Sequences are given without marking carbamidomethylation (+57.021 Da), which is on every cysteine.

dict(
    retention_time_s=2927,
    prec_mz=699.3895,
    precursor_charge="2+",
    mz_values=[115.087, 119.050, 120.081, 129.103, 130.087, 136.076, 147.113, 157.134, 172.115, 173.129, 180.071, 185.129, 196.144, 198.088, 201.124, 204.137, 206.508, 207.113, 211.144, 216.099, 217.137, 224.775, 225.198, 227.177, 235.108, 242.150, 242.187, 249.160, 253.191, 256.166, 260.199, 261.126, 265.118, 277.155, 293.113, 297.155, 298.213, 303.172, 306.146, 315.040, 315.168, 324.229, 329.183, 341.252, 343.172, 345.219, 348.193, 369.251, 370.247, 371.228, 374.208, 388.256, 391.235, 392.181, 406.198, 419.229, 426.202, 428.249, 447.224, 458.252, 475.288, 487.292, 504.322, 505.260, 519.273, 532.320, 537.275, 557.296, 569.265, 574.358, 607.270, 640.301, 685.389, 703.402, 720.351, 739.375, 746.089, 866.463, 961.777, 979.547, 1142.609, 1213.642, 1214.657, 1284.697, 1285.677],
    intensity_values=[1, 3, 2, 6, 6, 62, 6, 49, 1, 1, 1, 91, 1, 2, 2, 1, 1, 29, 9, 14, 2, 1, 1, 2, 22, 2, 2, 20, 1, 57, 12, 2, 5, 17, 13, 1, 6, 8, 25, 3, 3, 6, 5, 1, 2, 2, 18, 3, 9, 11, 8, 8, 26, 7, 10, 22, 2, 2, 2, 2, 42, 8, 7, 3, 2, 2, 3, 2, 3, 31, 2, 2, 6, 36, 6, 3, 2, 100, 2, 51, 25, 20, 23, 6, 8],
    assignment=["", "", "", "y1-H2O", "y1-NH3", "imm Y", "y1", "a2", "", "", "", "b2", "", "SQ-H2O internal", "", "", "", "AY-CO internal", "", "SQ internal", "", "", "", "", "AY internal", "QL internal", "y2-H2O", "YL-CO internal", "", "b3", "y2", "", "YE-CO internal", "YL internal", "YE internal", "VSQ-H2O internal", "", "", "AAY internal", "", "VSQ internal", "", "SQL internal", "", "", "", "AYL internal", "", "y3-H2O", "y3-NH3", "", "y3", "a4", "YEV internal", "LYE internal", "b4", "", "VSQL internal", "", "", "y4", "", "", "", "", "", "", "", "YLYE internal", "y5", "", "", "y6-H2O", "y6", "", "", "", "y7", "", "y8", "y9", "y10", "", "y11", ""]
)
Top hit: LAAYLYEVSQLK (99%)
Formula: C66H104N14O19
Theoretical neutral mass: 1396.7602 Da
Error: +3.0 ppm
Share of listed intensity explained: 85%
From protein: Cytosolic non-specific dipeptidase (CNDP2, Q96KP4)
Protein positions: 463-474
Species: Homo sapiens
Observed mass: 1396.764 Da

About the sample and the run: This one is from Homo sapiens. Fragmentation used: HCD.